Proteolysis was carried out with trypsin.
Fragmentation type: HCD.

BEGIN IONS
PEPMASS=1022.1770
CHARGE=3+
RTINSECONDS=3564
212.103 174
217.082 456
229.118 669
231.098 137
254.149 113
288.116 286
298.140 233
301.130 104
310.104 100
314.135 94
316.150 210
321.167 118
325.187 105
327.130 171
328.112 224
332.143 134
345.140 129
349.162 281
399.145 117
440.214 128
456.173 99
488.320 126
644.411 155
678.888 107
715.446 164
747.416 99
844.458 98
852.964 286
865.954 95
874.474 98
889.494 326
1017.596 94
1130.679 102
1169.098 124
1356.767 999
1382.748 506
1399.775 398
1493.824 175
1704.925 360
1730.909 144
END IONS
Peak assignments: 488.320 is y4 | 644.411 is y6 +GV | 715.446 is y7 +A | 1399.775 is y12 | 874.474 is y15²⁺ +PNH | 229.118 is b2 +VE | 316.150 is b3 +S | 1382.748 is y12-NH3 | 1730.909 is y15-NH3 | 865.954 is y15-NH3²⁺ | 298.140 is b3-H2O | 314.135 is int. TET-H2O | 332.143 is int. TET | 345.140 is int. SEAG | 349.162 is int. PNH
Top candidate: VESEAGLTETWNPNHPELK[Carbamidomethyl]C[Carbamidomethyl]AGVSLIR
Chance of being right: 0.30
Alternatives: VESEAGLTETWNPNHPE[Carbamidomethyl]LKC[Carbamidomethyl]AGVSLIR (0.05)
The doubt is over which residue is modified.
Measured neutral mass: 3063.509 Da